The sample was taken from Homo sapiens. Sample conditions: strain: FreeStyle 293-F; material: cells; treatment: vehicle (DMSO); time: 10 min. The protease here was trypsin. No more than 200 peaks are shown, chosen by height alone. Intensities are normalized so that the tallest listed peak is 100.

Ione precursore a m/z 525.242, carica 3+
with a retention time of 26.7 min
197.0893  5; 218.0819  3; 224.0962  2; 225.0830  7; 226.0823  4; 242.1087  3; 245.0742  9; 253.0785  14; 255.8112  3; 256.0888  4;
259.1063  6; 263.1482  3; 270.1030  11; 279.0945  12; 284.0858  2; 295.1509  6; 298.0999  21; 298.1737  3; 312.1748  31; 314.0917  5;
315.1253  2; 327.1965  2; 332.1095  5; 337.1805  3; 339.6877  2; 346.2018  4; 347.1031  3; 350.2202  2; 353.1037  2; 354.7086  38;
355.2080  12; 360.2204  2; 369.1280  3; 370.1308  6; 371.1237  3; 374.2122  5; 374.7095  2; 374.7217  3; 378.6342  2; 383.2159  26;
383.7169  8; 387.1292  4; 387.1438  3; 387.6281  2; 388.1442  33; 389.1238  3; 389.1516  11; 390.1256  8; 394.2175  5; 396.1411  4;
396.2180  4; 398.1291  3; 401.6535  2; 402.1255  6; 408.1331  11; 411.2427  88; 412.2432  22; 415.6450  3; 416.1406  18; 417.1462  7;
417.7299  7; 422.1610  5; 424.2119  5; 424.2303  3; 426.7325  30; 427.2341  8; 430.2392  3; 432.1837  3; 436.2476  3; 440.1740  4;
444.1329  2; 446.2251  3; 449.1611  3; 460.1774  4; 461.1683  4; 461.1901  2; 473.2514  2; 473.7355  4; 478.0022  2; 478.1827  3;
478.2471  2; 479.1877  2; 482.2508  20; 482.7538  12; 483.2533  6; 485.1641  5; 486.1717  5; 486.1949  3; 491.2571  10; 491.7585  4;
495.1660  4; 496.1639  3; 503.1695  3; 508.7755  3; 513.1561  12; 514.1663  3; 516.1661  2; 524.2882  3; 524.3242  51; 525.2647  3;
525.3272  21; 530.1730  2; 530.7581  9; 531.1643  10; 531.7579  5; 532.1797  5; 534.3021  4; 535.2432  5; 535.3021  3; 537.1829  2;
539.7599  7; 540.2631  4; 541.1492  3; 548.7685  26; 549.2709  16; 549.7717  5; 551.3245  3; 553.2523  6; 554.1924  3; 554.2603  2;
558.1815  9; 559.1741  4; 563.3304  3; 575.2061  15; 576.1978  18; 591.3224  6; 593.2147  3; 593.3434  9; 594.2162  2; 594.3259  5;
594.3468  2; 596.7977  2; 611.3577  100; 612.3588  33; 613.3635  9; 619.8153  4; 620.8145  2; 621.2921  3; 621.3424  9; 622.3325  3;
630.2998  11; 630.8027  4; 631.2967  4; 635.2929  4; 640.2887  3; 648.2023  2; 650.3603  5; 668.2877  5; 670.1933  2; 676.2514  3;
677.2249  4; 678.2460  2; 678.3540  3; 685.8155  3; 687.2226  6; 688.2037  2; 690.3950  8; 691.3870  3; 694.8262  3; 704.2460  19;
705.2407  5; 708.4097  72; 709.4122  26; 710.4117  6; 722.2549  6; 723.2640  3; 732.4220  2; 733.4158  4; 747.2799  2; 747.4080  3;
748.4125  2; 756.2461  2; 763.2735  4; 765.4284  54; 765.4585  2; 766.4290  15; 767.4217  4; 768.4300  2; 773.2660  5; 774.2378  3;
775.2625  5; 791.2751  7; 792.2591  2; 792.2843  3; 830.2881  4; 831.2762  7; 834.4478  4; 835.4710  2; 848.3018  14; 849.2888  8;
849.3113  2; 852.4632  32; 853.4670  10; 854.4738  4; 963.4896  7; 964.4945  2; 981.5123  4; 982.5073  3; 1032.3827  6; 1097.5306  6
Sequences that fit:
1) [Carbamidomethyl]-QEYDESGPSIVHR | high
Elemental formula: C66H100N20O25 | Calculated mass: 1572.7168 Da | Share of listed intensity explained: 61% | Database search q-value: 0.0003 | Order taken from the database: S9-I10, H12-R13
Ions assigned:
* 611.3577 = y5
* 411.2427 = y3
* 708.4097 = y6
* 765.4284 = y7
* 354.7086 = y6++
* 612.3588 = y5 M+1
* 852.4632 = y8
* 312.1748 = y2
* 426.7325 = y8++
* 548.7685 = y10++
* 709.4122 = y6 M+1
* 383.2159 = y7++
* 412.2432 = y3 M+1
* 298.0999 = b2-NH3
* 482.2508 = y9-H2O++
* 704.2460 = b5-H2O
* 549.2709 = y10++ M+1
* 575.2061 = b4-H2O
* 766.4290 = y7 M+1
* 848.3018 = b7-H2O
* 279.0945 = int. YD
* 355.2080 = y6++ M+1
* 482.7538 = y9-H2O++ M+1
* 630.2998 = y11++
* 491.2571 = y9++
* 853.4670 = y8 M+1
* 245.0742 = int. DE
* 593.3434 = y5-H2O
* 613.3635 = y5 M+2
* 690.3950 = y6-H2O
* 427.2341 = y8++ M+1
* 849.2888 = b7-NH3
* 383.7169 = y7++ M+1
* 791.2751 = b6-H2O
* 417.7299 = y8-H2O++
* 539.7599 = y10-H2O++
* 963.4896 = y9-H2O
* 1032.3827 = b9-H2O
* 295.1509 = y2-NH3
* 710.4117 = y6 M+2
* 722.2549 = b5
* 483.2533 = y9-H2O++ M+2
* 374.2122 = y7-H2O++
* 594.3259 = y5-NH3
* 394.2175 = y3-NH3
* 549.7717 = y10++ M+2
* 854.4738 = y8 M+2
* 460.1774 = b3-H2O
* 981.5123 = y9
* 461.1683 = b3-NH3
* 534.3021 = int. PSIVH
* 630.8027 = y11++ M+1
* 495.1660 = int. YDES
* 540.2631 = y10-H2O++ M+1
* 834.4478 = y8-H2O
* 491.7585 = y9++ M+1
* 982.5073 = y9 M+1
* 694.8262 = y12++
* 792.2843 = b6-H2O M+1
* 593.2147 = b4
* 298.1737 = int. PSI
* 685.8155 = y12-H2O++
* 621.2921 = y11-H2O++
* 723.2640 = b5 M+1
* 691.3870 = y6-NH3
* 315.1253 = b2
* 594.3468 = y5-H2O M+1
* 964.4945 = y9-H2O M+1
* 594.2162 = b4 M+1
* 849.3113 = b7-H2O M+1
* 792.2591 = b6-NH3